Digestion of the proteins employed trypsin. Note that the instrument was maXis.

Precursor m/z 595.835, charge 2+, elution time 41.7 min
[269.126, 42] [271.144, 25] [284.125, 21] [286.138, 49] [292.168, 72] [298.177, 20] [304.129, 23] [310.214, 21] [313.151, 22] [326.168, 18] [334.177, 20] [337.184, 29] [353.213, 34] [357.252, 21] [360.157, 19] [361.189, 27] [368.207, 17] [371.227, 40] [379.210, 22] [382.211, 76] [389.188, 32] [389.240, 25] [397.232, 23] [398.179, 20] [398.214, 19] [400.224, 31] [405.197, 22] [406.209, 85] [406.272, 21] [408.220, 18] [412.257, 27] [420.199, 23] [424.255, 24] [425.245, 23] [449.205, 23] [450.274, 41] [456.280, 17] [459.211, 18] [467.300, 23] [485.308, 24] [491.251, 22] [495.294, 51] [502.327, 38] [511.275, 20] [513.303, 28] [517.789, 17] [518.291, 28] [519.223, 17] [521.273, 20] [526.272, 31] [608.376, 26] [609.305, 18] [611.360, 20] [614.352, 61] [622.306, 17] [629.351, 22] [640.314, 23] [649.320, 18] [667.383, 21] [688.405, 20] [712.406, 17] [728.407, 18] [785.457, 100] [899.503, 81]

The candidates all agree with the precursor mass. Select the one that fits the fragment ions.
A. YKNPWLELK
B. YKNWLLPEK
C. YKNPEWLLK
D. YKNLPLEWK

Selected: A, YKNPWLELK.

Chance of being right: 0.98
Identified fragments: 292.168 b2; 371.227 y3-H2O; 389.240 y3; 406.209 b3; 502.327 y4; 688.405 y5; 785.457 y6; 899.503 y7